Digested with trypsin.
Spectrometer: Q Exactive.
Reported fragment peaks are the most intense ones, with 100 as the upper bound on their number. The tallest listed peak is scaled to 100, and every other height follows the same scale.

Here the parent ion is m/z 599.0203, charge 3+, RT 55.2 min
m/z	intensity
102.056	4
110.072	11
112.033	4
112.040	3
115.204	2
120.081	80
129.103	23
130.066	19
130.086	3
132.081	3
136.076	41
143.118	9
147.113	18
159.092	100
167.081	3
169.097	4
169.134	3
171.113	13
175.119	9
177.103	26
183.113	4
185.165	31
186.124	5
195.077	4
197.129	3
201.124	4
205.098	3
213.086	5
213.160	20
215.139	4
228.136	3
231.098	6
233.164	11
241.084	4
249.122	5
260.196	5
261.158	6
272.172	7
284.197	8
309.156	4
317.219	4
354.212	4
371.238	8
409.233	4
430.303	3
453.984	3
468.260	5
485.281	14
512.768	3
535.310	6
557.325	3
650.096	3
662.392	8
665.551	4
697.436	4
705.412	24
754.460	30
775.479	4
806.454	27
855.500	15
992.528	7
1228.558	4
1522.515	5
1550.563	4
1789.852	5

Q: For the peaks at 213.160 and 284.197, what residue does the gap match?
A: The match is alanine (A): gap 71.037, residue mass 71.037.

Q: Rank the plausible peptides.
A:
  IVAVSSVVNATGVINPVR (0.99)

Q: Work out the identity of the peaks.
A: 175.119: y1, 185.165: a2, 186.124: y3^2+, 213.160: b2, 284.197: b3, 354.212: y3-17, 371.238: y3, 468.260: y4-17, 485.281: y4, 557.325: b6, 697.436: y6, 754.460: y7, 855.500: y8

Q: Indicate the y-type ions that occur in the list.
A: y1, y3, y4, y6, y7 and y8.